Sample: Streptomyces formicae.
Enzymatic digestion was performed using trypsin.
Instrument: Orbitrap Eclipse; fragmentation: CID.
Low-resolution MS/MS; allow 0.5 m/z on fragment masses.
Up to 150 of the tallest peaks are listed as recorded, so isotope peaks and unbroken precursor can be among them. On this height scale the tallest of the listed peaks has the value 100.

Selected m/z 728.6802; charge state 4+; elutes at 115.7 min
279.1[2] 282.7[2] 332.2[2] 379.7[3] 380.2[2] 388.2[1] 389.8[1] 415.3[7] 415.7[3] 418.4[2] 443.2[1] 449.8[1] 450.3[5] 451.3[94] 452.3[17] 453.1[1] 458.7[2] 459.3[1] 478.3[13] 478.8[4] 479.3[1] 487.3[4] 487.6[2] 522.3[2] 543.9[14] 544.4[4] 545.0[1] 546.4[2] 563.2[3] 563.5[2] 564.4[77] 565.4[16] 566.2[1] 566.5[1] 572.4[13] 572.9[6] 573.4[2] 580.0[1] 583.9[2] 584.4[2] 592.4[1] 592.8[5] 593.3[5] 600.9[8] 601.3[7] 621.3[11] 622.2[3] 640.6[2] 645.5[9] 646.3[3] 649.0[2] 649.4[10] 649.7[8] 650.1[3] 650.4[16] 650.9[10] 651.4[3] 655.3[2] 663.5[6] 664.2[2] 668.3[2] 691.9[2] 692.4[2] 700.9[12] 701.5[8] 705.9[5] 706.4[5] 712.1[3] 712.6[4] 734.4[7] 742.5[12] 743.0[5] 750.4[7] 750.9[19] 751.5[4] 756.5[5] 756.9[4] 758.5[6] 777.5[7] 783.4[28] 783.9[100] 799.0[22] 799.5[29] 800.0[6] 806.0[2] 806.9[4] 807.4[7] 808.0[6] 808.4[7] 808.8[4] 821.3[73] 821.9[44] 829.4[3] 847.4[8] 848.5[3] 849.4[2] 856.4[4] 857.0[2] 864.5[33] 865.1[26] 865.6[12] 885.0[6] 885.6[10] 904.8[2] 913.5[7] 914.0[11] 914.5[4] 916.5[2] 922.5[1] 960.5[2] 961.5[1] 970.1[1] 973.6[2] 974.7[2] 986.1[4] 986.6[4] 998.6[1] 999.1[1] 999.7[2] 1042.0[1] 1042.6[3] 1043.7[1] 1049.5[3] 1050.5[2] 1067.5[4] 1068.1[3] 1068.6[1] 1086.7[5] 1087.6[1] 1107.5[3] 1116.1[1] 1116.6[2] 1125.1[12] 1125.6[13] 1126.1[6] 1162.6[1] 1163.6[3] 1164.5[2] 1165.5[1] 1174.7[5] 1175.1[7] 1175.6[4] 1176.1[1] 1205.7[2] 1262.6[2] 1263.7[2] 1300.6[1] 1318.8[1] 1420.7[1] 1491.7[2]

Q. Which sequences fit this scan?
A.
1. [+304.2071]-LGAVIASGIGGVTTLLDQYDVLK[+304.2071] | 99%

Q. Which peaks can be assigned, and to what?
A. 451.3 y1, 452.3 y1 isotope, 543.9 b9 2+, 564.4 y2, 565.4 y2 isotope, 572.4 b10 2+, 645.5 b4, 649.4 y8 2+, 650.4 b12 2+, 663.5 y3, 700.9 b13 2+, 742.5 b14-H2O 2+, 758.5 b5, 799.0 b15-H2O 2+, 806.9 y11 2+, 829.4 b6, 847.4 y12-H2O 2+, 864.5 b16 2+, 885.0 y13 2+, 914.0 y14 2+, 916.5 b7, 973.6 b8, 1086.7 b9, 1087.6 b9 isotope, 1125.1 b20 2+ or y19-H2O 2+

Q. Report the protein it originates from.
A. 3-oxoacyl-[acyl-carrier-protein] synthase 2 (KY5_2468, A0A291Q7I7), residues 107 to 129; number of other genes with the same peptide: 1.

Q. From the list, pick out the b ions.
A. b4, b5, b6, b7, b8, b9, b10, b12, b13 and b16.

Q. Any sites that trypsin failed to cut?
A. None were missed.

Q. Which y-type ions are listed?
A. y1, y2, y3, y8, y11, y13 and y14.